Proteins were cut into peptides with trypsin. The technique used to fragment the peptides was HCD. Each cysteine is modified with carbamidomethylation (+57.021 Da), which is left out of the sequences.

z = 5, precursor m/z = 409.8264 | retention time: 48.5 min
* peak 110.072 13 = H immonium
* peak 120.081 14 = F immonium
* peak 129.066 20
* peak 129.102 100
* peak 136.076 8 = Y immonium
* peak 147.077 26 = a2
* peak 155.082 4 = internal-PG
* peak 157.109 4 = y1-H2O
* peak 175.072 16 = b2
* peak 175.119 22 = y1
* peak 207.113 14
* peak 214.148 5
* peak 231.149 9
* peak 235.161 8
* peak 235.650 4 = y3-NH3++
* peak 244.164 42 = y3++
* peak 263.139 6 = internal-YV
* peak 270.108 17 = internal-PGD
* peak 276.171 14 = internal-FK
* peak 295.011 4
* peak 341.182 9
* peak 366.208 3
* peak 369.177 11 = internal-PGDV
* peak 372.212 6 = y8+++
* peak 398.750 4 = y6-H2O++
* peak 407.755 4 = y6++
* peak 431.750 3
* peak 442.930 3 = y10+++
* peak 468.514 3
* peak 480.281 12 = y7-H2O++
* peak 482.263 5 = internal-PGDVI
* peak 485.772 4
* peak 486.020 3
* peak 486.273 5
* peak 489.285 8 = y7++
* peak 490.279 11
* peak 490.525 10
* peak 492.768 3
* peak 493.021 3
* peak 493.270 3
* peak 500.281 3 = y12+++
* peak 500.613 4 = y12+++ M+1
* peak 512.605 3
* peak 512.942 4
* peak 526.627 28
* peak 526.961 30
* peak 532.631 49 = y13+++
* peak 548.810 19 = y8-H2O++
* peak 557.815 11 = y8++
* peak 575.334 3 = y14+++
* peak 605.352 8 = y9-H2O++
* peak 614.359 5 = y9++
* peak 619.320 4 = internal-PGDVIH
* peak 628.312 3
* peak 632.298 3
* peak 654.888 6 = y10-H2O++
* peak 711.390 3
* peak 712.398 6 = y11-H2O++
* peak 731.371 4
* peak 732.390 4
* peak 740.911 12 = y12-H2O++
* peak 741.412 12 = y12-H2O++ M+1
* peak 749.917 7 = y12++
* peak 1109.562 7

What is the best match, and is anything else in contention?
{"SSFKPGDVIHYVLDRRR": "secure, 99%"}